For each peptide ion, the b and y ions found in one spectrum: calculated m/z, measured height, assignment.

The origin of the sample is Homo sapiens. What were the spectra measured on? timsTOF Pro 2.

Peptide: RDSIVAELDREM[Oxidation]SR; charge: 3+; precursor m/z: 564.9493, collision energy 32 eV
MZ: 999.511 | relInt: 98 | annotation: b9
MZ: 771.400 | relInt: 57 | annotation: b7
MZ: 768.870 | relInt: 67 | annotation: y13^2+
MZ: 759.865 | relInt: 75 | annotation: b13^2+
MZ: 711.356 | relInt: 61 | annotation: y12^2+
MZ: 642.831 | relInt: 75 | annotation: b11^2+
MZ: 642.357 | relInt: 37 | annotation: b6
MZ: 578.309 | relInt: 54 | annotation: b10^2+
MZ: 571.320 | relInt: 100 | annotation: b5
MZ: 472.251 | relInt: 47 | annotation: b4
MZ: 409.186 | relInt: 54 | annotation: y3
MZ: 386.203 | relInt: 58 | annotation: b7^2+
MZ: 359.167 | relInt: 97 | annotation: b3
MZ: 347.669 | relInt: 87 | annotation: y5^2+

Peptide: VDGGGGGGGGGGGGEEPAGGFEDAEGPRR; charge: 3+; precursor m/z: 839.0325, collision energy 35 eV
MZ: 1325.535 | relInt: 11 | annotation: b18
MZ: 1157.445 | relInt: 21 | annotation: b16
MZ: 1150.997 | relInt: 80 | annotation: y27^2+
MZ: 1093.976 | relInt: 15 | annotation: y25^2+
MZ: 1008.444 | relInt: 32 | annotation: y22^2+
MZ: 922.912 | relInt: 26 | annotation: y19^2+
MZ: 842.339 | relInt: 22 | annotation: b13
MZ: 744.347 | relInt: 38 | annotation: y14^2+
MZ: 728.296 | relInt: 28 | annotation: b11
MZ: 685.374 | relInt: 34 | annotation: y6
MZ: 614.253 | relInt: 39 | annotation: b9
MZ: 595.781 | relInt: 100 | annotation: y11^2+
MZ: 500.210 | relInt: 34 | annotation: b7
MZ: 443.188 | relInt: 27 | annotation: b6
MZ: 386.167 | relInt: 34 | annotation: b5

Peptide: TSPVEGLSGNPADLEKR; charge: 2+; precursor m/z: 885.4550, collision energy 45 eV
MZ: 1484.770 | relInt: 52 | annotation: y14
MZ: 1467.696 | relInt: 36 | annotation: b15
MZ: 1385.702 | relInt: 33 | annotation: y13
MZ: 1256.659 | relInt: 31 | annotation: y12
MZ: 1225.570 | relInt: 28 | annotation: b13
MZ: 1199.638 | relInt: 8 | annotation: y11
MZ: 1086.554 | relInt: 67 | annotation: y10
MZ: 999.522 | relInt: 62 | annotation: y9
MZ: 942.500 | relInt: 100 | annotation: y8
MZ: 828.457 | relInt: 27 | annotation: y7
MZ: 828.410 | relInt: 41 | annotation: b9
MZ: 771.388 | relInt: 67 | annotation: b8
MZ: 731.405 | relInt: 17 | annotation: y6
MZ: 684.356 | relInt: 40 | annotation: b7
MZ: 660.367 | relInt: 62 | annotation: y5
MZ: 571.272 | relInt: 42 | annotation: b6
MZ: 545.341 | relInt: 79 | annotation: y4
MZ: 514.251 | relInt: 55 | annotation: b5
MZ: 432.257 | relInt: 48 | annotation: y3
MZ: 385.208 | relInt: 89 | annotation: b4
MZ: 303.214 | relInt: 65 | annotation: y2
MZ: 286.140 | relInt: 73 | annotation: b3

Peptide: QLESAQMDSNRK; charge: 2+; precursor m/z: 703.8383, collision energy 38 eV
MZ: 1165.527 | relInt: 37 | annotation: y10
MZ: 1036.484 | relInt: 48 | annotation: y9
MZ: 949.452 | relInt: 59 | annotation: y8
MZ: 878.415 | relInt: 10 | annotation: y7
MZ: 750.356 | relInt: 75 | annotation: y6
MZ: 657.320 | relInt: 53 | annotation: b6
MZ: 619.316 | relInt: 55 | annotation: y5
MZ: 504.289 | relInt: 80 | annotation: y4
MZ: 371.193 | relInt: 100 | annotation: b3
MZ: 242.150 | relInt: 80 | annotation: b2

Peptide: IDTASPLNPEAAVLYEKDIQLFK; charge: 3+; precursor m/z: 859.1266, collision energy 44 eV
MZ: 1395.788 | relInt: 30 | annotation: y11
MZ: 1296.720 | relInt: 53 | annotation: y10
MZ: 1231.644 | relInt: 53 | annotation: y22^2+
MZ: 1174.131 | relInt: 68 | annotation: y21^2+
MZ: 1088.088 | relInt: 24 | annotation: y19^2+
MZ: 939.504 | relInt: 83 | annotation: y16^2+
MZ: 882.483 | relInt: 60 | annotation: y15^2+
MZ: 401.203 | relInt: 100 | annotation: b4
MZ: 330.166 | relInt: 34 | annotation: b3

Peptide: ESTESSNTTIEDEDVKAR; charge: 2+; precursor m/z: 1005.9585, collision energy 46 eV
MZ: 1637.666 | relInt: 26 | annotation: b15
MZ: 1390.681 | relInt: 22 | annotation: y12
MZ: 1276.638 | relInt: 46 | annotation: y11
MZ: 1175.590 | relInt: 63 | annotation: y10
MZ: 1074.543 | relInt: 41 | annotation: y9
MZ: 1050.459 | relInt: 43 | annotation: b10
MZ: 961.458 | relInt: 52 | annotation: y8
MZ: 836.327 | relInt: 44 | annotation: b8
MZ: 832.416 | relInt: 29 | annotation: y7
MZ: 735.279 | relInt: 67 | annotation: b7
MZ: 717.389 | relInt: 13 | annotation: y6
MZ: 588.346 | relInt: 48 | annotation: y5
MZ: 473.319 | relInt: 100 | annotation: y4
MZ: 447.172 | relInt: 72 | annotation: b4

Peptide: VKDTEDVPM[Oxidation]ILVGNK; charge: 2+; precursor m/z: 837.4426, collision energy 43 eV
MZ: 1446.714 | relInt: 44 | annotation: y13
MZ: 1356.708 | relInt: 39 | annotation: b12
MZ: 1331.688 | relInt: 31 | annotation: y12
MZ: 1101.597 | relInt: 29 | annotation: y10
MZ: 887.502 | relInt: 43 | annotation: y8
MZ: 884.436 | relInt: 37 | annotation: b8
MZ: 787.383 | relInt: 27 | annotation: b7
MZ: 573.288 | relInt: 42 | annotation: b5
MZ: 444.245 | relInt: 100 | annotation: b4
MZ: 417.246 | relInt: 29 | annotation: y4

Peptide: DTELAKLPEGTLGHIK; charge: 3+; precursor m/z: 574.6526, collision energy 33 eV
MZ: 1263.742 | relInt: 33 | annotation: y12
MZ: 1192.705 | relInt: 41 | annotation: y11
MZ: 1155.589 | relInt: 21 | annotation: b11
MZ: 1064.610 | relInt: 38 | annotation: y10
MZ: 1054.542 | relInt: 35 | annotation: b10
MZ: 997.520 | relInt: 32 | annotation: b9
MZ: 951.526 | relInt: 72 | annotation: y9
MZ: 854.473 | relInt: 37 | annotation: y8
MZ: 771.425 | relInt: 75 | annotation: b7
MZ: 753.438 | relInt: 48 | annotation: y14^2+
MZ: 725.430 | relInt: 100 | annotation: y7
MZ: 688.917 | relInt: 58 | annotation: y13^2+
MZ: 668.409 | relInt: 27 | annotation: y6
MZ: 658.341 | relInt: 29 | annotation: b6
MZ: 632.375 | relInt: 44 | annotation: y12^2+
MZ: 596.856 | relInt: 58 | annotation: y11^2+
MZ: 578.298 | relInt: 52 | annotation: b11^2+
MZ: 567.361 | relInt: 49 | annotation: y5
MZ: 532.809 | relInt: 11 | annotation: y10^2+
MZ: 530.246 | relInt: 28 | annotation: b5
MZ: 476.267 | relInt: 42 | annotation: y9^2+
MZ: 459.209 | relInt: 54 | annotation: b4
MZ: 454.277 | relInt: 45 | annotation: y4
MZ: 397.256 | relInt: 64 | annotation: y3
MZ: 346.124 | relInt: 48 | annotation: b3
MZ: 260.197 | relInt: 48 | annotation: y2
MZ: 217.082 | relInt: 47 | annotation: b2